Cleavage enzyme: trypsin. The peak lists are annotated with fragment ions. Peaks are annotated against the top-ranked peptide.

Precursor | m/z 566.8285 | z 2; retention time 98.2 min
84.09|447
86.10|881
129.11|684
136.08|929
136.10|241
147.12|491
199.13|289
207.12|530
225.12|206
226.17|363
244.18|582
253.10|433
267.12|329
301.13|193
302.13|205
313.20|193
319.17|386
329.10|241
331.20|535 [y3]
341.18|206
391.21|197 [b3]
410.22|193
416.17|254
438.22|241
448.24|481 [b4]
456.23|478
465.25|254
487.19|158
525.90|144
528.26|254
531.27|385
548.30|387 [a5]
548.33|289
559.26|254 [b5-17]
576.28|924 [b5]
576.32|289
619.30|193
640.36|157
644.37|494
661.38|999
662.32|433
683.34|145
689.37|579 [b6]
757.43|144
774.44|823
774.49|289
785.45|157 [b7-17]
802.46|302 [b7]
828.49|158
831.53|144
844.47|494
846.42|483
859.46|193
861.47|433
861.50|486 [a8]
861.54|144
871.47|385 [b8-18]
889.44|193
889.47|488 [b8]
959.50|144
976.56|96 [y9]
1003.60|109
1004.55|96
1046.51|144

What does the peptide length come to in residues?
10 amino acid residues.

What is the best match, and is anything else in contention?
RSFGQLLSPK
Posterior probability: 0.99

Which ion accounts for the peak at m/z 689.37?
m/z 689.37 is b6: the first 6 residues (RSFGQL), charge 1+.

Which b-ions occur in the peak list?
b3, b4, b5, b6, b7 and b8.

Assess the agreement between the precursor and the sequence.
The calculated m/z is 566.8273, so the error is +2.1 ppm.

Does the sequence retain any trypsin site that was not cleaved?
Missed sites: 1, after R1.